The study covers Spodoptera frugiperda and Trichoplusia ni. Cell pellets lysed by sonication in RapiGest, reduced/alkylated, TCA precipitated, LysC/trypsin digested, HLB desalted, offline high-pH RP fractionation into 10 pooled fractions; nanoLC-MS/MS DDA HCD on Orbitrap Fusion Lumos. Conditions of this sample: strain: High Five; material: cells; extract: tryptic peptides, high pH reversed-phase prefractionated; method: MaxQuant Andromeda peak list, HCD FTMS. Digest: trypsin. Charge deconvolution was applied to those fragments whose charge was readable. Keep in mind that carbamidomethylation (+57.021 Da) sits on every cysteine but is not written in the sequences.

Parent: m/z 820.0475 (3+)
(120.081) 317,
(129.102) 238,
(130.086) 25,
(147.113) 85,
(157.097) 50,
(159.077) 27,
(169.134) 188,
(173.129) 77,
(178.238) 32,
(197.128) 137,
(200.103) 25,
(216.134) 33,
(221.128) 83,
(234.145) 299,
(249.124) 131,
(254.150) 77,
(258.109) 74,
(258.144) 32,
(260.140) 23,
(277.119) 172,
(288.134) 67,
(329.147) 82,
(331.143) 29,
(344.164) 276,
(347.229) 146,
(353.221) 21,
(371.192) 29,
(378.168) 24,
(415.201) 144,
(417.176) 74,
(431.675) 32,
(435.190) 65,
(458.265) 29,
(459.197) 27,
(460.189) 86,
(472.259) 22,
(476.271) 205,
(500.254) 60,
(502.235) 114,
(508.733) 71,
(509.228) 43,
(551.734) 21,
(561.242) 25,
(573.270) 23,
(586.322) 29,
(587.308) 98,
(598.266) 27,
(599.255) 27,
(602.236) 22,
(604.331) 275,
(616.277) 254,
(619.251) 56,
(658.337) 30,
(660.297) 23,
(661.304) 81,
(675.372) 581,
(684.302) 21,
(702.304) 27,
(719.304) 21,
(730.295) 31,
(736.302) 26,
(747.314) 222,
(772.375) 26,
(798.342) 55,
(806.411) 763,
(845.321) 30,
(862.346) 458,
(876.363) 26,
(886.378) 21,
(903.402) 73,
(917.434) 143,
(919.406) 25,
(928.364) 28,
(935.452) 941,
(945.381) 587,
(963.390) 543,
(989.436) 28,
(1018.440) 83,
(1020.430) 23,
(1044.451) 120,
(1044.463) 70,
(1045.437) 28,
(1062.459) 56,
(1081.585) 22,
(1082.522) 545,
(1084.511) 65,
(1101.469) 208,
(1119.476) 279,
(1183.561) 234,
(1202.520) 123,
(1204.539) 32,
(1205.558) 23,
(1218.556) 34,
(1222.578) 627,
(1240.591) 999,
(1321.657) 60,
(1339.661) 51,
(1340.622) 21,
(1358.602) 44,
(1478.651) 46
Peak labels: 147.113 is y1, 234.145 is y2, 347.229 is y3, 476.271 is y4, 604.331 is y5, 675.372 is y6, 806.411 is y7, 935.452 is y8, 1082.522 is y9, 1183.561 is y10, 1240.591 is y11, 1339.661 is y12, 157.097 is b2, 254.150 is b3, 353.221 is b4, 500.254 is b5, 772.375 is b8, 903.402 is b9, 1018.440 is b10, 1119.476 is b11, 1218.556 is b12, 130.086 is y1-NH3, 216.134 is y2-H2O, 458.265 is y4-H2O, 586.322 is y5-H2O, 587.308 is y5-NH3, 658.337 is y6-NH3, 917.434 is y8-H2O, 1222.578 is y11-H2O, 1321.657 is y12-H2O, 1044.463 is y19-H2O++, 886.378 is b9-NH3, 1101.469 is b11-H2O, 1358.602 is b14-H2O, 129.102 is a2, 472.259 is a5, 159.077 is internal AS, 169.134 is internal VP-CO, 197.128 is internal VP, 200.103 is internal AQ, 221.128 is internal TF-CO, 249.124 is internal TF, 258.109 is internal QE, 258.144 is internal TVG, 277.119 is internal FE, 329.147 is internal AQE, 331.143 is internal MAQ, 344.164 is internal PVM(+15.99), 371.192 is internal QEL, 378.168 is internal TFE, 415.201 is internal PVM(+15.99)A, 435.190 is internal GTFE, 460.189 is internal EMAQ, 502.235 is internal PVM(+15.99)AS, 616.277 is internal PVM(+15.99)ASN, 120.081 is immonium F
Sequence: GVPVM(+15.99)ASNMDTVGTFEMAQELSK
Match probability: 98%
Not ruled out: none found
Chemical formula: C103H168N26O37S3
Error: -0.8 ppm
Observed mass: 2457.121 Da